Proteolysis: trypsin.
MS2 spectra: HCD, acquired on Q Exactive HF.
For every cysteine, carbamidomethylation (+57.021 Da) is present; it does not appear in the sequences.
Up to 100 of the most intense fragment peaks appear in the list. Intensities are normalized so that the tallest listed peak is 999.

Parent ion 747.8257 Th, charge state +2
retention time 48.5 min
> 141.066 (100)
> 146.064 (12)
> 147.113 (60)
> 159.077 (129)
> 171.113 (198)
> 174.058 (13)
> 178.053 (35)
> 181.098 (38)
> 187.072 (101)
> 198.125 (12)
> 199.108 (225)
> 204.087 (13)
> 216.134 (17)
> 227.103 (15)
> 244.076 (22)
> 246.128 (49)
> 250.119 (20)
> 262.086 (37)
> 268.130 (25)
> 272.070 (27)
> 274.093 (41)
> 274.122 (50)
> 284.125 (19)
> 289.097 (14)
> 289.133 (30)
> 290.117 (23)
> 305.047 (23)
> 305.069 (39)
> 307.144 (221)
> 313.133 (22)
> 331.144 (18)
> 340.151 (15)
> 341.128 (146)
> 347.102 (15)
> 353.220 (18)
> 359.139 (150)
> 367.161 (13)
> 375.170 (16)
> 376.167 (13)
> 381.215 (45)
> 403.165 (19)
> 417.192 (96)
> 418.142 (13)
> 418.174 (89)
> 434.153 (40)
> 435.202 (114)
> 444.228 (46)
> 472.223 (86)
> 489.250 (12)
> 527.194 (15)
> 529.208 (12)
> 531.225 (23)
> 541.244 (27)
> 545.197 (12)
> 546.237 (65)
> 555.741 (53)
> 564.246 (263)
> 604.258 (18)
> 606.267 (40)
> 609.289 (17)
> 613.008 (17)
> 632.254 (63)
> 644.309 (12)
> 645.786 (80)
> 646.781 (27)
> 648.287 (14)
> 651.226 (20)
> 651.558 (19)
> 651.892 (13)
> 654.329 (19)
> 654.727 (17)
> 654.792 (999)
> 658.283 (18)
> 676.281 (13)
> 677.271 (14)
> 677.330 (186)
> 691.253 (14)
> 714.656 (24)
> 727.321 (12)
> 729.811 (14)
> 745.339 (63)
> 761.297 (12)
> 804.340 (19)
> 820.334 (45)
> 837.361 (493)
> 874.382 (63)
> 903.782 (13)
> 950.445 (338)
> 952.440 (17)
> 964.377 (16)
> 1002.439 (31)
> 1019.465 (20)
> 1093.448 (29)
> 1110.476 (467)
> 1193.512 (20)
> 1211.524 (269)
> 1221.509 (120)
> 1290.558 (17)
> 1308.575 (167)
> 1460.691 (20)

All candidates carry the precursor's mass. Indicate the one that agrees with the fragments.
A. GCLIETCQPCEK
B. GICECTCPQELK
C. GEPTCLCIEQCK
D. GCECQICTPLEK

Candidate C: GEPTCLCIEQCK. Matched b and y fragment ions: 3 for A, 3 for B, 16 for C and 2 for D.

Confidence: near certain
Identified fragments: y1 147.113, y2 307.144, y3 435.202, y4 564.246, y5 677.330, y6 837.361, y7 950.445, y8 1110.476, y8^2+ 555.741, y9 1211.524, y9^2+ 606.267, y10 1308.575, y10^2+ 654.792, b2 187.072, b3 284.125, b6 658.283, y2-18 289.133, y2-17 290.117, y3-18 417.192, y3-17 418.174, y4-18 546.237, y6-17 820.334, y8-17 1093.448, y9-18 1193.512, y10-18 1290.558, y10-18^2+ 645.786, b4-18 367.161, b5-18 527.194, a2 159.077, int(PT-28) 171.113, int(PT-18) 181.098, int(PT) 199.108, int(EP) 227.103, int(TC-18) 244.076, int(CL-28) 246.128, int(TC) 262.086, int(CL) 274.122, int(QC) 289.097, int(PTC-18) 341.128, int(PTC) 359.139, int(TCL) 375.170, int(CIE) 403.165, int(EQC) 418.142, int(CLC) 434.153, int(PTCL) 472.223, int(CIEQ) 531.225, int(PTCLC) 632.254, int(PTCLCI) 745.339